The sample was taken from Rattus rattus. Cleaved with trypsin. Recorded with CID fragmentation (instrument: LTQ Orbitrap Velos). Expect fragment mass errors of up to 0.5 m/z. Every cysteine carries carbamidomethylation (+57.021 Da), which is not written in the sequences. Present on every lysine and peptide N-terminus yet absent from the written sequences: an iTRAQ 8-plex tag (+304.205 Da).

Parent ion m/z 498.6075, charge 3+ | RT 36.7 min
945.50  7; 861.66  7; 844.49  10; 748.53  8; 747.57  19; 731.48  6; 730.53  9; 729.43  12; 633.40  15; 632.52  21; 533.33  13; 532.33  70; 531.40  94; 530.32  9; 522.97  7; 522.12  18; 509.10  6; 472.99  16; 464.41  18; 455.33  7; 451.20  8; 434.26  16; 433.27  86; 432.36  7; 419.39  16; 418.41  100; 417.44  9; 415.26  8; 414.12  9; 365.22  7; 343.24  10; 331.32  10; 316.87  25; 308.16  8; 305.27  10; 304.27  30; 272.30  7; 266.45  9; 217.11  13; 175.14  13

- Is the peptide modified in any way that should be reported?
  Nope.

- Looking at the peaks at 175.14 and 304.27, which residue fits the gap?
  The gap amounts to 129.13; the matching residue is glutamate (E) at residue mass 129.04.

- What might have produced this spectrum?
  LITDNTVEER - 0.99

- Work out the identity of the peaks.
  175.14 (y1) | 304.27 (y2) | 433.27 (y3) | 217.11 (y3^2) | 532.33 (y4) | 418.41 (b1) | 632.52 (b3) | 747.57 (b4) | 861.66 (b5) | 365.22 (y6-18^2) | 472.99 (b6-18^2) | 531.40 (b7^2 or b2) | 729.43 (y6-18 or b4-18) | 844.49 (y7-18 or b5-17) | 419.39 (b1 iso1) | 434.26 (y3 iso1) | 533.33 (y4 iso1) | 748.53 (b4 iso1)

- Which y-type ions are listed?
  y1, y2, y3 and y4.